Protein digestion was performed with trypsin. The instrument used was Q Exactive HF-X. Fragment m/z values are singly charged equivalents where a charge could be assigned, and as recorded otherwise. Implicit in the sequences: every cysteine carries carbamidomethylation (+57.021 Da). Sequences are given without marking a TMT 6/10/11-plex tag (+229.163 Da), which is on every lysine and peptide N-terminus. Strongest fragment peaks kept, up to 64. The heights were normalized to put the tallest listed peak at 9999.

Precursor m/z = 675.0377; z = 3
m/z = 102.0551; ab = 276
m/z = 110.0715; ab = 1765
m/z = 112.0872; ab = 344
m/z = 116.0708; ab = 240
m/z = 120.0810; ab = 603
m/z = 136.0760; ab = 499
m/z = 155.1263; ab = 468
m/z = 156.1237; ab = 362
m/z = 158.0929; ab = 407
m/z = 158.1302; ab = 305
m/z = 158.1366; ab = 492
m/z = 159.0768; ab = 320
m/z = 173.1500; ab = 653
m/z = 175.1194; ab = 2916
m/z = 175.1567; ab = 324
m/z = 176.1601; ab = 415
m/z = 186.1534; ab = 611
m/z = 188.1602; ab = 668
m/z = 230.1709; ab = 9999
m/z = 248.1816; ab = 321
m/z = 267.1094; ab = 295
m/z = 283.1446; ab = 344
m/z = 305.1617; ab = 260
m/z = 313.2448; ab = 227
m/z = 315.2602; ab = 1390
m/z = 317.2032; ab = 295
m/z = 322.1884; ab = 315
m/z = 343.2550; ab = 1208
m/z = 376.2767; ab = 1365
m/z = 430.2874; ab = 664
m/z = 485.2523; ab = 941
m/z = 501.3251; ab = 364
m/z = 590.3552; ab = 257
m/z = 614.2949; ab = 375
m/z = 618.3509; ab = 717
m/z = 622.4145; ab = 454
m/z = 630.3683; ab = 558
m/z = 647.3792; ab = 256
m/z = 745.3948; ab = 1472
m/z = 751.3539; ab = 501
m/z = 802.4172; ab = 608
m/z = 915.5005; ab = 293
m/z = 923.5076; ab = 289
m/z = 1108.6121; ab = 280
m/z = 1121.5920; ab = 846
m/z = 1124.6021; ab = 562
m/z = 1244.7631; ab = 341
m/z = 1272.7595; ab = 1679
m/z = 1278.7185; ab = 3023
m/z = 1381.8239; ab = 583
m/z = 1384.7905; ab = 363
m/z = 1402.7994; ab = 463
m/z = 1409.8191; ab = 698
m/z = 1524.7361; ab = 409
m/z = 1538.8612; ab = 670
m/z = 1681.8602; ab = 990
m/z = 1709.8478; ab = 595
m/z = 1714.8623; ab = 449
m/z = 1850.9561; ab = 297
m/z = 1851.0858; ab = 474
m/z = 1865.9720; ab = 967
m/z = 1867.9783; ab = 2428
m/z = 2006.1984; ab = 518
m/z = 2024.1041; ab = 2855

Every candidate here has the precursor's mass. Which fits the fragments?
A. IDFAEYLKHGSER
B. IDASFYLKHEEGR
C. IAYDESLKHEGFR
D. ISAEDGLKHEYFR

(D)

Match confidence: almost certain
Annotated peaks:
| m/z | ion |
|---|---|
| 102.0551 | imm E |
| 110.0715 | imm H |
| 112.0872 | imm R-NH3 |
| 120.0810 | imm F |
| 136.0760 | imm Y |
| 158.0929 | y1-NH3 |
| 175.1194 | y1 |
| 230.1709 | tag ion |
| 305.1617 | y2-NH3 |
| 315.2602 | a1 |
| 322.1884 | y2 |
| 343.2550 | b1 |
| 430.2874 | b2 |
| 485.2523 | y3 |
| 501.3251 | b3 |
| 614.2949 | y4 |
| 630.3683 | b4 |
| 745.3948 | b5 |
| 751.3539 | y5 |
| 802.4172 | b6 |
| 915.5005 | b7 |
| 1108.6121 | y6 |
| 1244.7631 | a8 |
| 1272.7595 | b8 |
| 1278.7185 | y8 |
| 1381.8239 | a9 |
| 1409.8191 | b9 |
| 1538.8612 | b10 |